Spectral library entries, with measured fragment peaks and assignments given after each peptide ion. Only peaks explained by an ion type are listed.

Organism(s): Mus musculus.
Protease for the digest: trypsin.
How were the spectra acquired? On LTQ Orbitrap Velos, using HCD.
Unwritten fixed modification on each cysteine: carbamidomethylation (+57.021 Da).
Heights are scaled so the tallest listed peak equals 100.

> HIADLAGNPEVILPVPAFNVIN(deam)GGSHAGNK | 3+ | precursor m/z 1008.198
211.145 7 int. LP
223.155 14 a2
227.103 41 int. PE
251.151 12 b2
262.117 6 int. FN
316.164 11 int. PAF
326.170 18 int. PEV
389.217 8 y4
396.702 6 b8(2+)
430.208 15 int. PAFN
437.217 9 b4
439.255 6 int. PEVI
445.229 11 b9(2+)
501.242 22 b10-NH3(2+)
509.751 14 b10(2+)
526.274 11 y5
529.276 14 int. PAFNV
550.297 15 b5
559.285 9 b11(2+)
613.306 6 y6
621.336 23 b6
670.325 6 y7
678.357 15 b7
709.343 6 y8-H2O
710.329 5 y8-NH3
727.347 42 y8
742.372 7 y15(2+)
775.379 11 b8-NH3
792.400 100 b8
824.368 5 y9-H2O
825.349 5 y9-NH3
842.374 26 y9
955.463 27 y10
1001.464 5 b10-NH3
1018.496 49 b10
1054.535 8 y11
1117.570 48 b11
1168.570 12 y12
1230.654 24 b12
1315.653 9 y13
1343.733 13 b13
1465.703 5 y15-H2O
1466.697 8 y15-NH3
1483.714 36 y15
1662.807 5 y17-NH3
Match confidence: firm

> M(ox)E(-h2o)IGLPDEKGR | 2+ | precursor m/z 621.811
86.097 90 imm. L/I
102.055 9 imm. E
112.087 9 imm. R-NH3
158.093 10 y1-NH3
175.119 65 y1
232.140 7 y2
259.071 17 b2
351.181 29 y6(2+)
360.236 18 y3
470.224 6 int. PDEK
489.278 37 y4
542.257 7 b5
604.313 23 y5
701.357 100 y6
754.342 13 b7
814.450 9 y7
871.463 39 y8
984.549 13 y9
Match confidence: good